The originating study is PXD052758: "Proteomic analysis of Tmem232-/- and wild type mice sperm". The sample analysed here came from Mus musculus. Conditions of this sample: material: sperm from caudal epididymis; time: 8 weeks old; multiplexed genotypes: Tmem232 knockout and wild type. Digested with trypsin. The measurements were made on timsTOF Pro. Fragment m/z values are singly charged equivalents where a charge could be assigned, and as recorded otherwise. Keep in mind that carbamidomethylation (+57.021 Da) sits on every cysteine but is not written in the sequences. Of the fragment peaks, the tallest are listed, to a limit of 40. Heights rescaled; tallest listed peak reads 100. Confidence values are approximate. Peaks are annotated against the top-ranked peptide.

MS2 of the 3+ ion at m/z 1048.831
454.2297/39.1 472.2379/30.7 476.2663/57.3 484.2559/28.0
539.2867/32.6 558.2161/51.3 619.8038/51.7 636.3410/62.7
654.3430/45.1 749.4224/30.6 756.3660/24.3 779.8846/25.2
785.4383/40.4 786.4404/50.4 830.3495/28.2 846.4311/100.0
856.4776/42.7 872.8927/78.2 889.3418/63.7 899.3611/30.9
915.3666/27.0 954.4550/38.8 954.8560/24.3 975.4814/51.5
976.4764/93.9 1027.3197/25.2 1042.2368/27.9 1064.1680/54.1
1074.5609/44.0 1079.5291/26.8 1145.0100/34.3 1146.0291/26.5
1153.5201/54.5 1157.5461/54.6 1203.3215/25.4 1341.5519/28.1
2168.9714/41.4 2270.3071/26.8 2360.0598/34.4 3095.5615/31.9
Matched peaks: 454.2297 b5-H2O | 472.2379 b5 | 476.2663 y4 | 484.2559 internal-PCII | 654.3430 b7-H2O | 785.4383 b8 | 846.4311 y7 | 856.4776 b9 | 975.4814 y8 | 1074.5609 y9 | 1145.0100 y20++ | 2360.0598 y21
Candidate peptides:
1. SSPSLSILAGGQCNESVGYYVEPCIIESK (0.90)
Modifications: only the fixed ones; Elemental formula: C135H214N34O48S2; Theoretical neutral mass: 3143.4791 Da; Backbone bonds with an ion: 7 of 28; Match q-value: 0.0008; Taxon: Mus musculus; Neutral mass: 3143.471 Da